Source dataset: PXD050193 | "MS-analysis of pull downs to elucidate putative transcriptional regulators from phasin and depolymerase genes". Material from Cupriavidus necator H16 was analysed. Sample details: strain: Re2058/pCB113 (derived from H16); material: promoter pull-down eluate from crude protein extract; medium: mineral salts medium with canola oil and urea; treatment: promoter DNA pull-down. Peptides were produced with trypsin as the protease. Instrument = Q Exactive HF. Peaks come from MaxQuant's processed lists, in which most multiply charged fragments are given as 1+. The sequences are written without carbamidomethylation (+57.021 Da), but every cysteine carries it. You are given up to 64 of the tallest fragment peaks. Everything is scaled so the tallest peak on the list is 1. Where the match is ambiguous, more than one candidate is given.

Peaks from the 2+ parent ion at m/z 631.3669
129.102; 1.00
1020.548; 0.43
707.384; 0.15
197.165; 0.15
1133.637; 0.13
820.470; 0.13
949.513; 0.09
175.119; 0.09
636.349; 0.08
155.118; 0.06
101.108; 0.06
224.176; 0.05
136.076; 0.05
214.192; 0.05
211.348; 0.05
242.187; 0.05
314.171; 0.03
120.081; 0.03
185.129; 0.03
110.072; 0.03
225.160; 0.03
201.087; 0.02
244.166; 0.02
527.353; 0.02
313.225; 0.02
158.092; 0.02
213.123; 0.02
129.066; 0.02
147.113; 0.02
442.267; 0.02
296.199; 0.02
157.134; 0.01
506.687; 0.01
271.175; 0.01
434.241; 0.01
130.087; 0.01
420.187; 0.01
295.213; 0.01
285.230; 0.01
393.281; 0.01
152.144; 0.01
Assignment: KIAEIAGQYLR
Confidence in the match: 75%
Not ruled out: KLAEIAGQYLR [20%]
Mass alone cannot separate the I and L versions.
Observed mass: 1260.719 Da
Annotated peaks for the leading candidate: 175.119 y1+ | 636.349 y5+ | 707.384 y6+ | 820.470 y7+ | 949.513 y8+ | 1020.548 y9+ | 1133.637 y10+ | 242.187 b2+ | 313.225 b3+ | 442.267 b4+ | 158.092 y1-NH3+ | 271.175 y2-NH3+ | 434.241 y3-NH3+ | 224.176 b2-H2O+ | 225.160 b2-NH3+ | 295.213 b3-H2O+ | 296.199 b3-NH3+ | 101.108 a1+ | 214.192 a2+ | 285.230 a3+ | 129.066 int AG | 157.134 int IA-CO | 185.129 int IA | 201.087 int AE | 314.171 int IAE | 420.187 int AGQY | 136.076 Imm-Y